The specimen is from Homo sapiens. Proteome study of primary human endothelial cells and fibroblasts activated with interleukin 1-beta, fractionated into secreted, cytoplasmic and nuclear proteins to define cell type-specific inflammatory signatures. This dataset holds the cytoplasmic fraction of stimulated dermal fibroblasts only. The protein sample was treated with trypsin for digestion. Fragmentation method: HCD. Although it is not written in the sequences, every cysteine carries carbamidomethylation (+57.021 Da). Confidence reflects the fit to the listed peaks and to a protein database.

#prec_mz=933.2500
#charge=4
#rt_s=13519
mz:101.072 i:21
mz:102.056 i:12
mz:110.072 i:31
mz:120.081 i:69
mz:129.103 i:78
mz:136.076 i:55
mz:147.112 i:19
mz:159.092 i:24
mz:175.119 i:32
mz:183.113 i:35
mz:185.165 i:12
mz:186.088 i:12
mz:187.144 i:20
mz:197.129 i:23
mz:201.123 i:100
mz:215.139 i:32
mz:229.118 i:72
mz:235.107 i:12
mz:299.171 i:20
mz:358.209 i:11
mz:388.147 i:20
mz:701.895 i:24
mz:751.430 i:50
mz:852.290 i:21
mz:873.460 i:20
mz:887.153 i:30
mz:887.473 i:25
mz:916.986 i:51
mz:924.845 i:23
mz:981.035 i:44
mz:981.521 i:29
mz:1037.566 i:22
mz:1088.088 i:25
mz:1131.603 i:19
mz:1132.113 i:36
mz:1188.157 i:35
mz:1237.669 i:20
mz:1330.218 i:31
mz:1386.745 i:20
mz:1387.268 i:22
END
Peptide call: EVLTGNDEVIGQVLSTLKSEDVPYTAALTAVRPSR isolated at M+1 (90%)
Mods: none | Formula: C162H270N44O56 | Theoretical neutral mass: 3727.9632 Da | Protein's organism: Homo sapiens | Observed mass: 3728.971 Da (M+1 peak)
Peak identities: {"201.123": "a2", "229.118": "b2", "136.076": "Y immonium", "916.986": "y17++", "751.430": "y14++", "981.035": "y18++", "1132.113": "y21++ M+1", "1188.157": "y22++", "215.139": "internal-LT", "175.119": "y1", "1330.218": "y25++", "887.153": "y25+++", "1088.088": "y20++", "701.895": "y13++", "924.845": "y26+++", "197.129": "internal-VP", "1037.566": "y19++", "101.072": "Q immonium", "873.460": "y16++", "388.147": "internal-TGND", "187.144": "internal-LT-CO", "1386.745": "y26++", "299.171": "internal-IGQ", "1237.669": "y23++", "1131.603": "y21++", "102.056": "a1", "186.088": "internal-GQ"}